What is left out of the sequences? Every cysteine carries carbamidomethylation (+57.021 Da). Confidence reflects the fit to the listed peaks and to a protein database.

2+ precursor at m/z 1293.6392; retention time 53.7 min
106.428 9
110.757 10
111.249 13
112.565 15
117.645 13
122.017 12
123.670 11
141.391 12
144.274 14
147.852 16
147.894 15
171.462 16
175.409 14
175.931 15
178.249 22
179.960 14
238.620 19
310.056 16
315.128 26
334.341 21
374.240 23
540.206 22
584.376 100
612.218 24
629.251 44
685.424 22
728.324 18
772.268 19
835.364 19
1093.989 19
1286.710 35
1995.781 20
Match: [+42.0106]-SNAGEGAVAESDGIMAGSALATPINLK 40%
Observed mass: 2585.264 Da
Labelled peaks:
* 374.240 = y(3)
* 584.376 = y(5)
* 685.424 = y(6)
* 1286.710 = y(13)
* 315.128 = b(3)
* 629.251 = b(7)
* 728.324 = b(8)
* 540.206 = b(6)-H2O

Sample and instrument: The sample originates from Prevotella intermedia ATCC 25611 = DSM 20706. Experimental condition: strain: ATCC 25611. Proteins were proteolysed with trypsin. The mass spectrometer used for acquisition was Orbitrap Fusion Lumos.